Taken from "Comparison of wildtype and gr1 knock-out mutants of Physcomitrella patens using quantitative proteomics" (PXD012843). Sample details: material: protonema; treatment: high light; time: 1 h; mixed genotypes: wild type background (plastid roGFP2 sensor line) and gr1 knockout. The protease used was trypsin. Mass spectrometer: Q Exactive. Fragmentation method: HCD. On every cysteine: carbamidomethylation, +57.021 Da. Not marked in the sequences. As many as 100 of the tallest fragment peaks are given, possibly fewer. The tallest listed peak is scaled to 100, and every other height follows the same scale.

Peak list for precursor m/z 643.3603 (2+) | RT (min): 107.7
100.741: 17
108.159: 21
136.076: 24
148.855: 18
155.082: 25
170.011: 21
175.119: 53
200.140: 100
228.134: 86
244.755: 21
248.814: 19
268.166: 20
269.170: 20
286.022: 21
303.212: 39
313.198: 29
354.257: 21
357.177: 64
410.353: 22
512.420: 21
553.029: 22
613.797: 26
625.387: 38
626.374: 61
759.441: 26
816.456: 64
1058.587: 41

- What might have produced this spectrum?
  {"NIEIGIIDDKR": 0.99}

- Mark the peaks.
  175.119 = y1+; 200.140 = a2+; 228.134 = b2+; 303.212 = y2+; 357.177 = b3+; 759.441 = y6+; 816.456 = y7+; 1058.587 = y9+

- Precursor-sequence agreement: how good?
  theoretical_mz=643.3592; error=+1.8 ppm.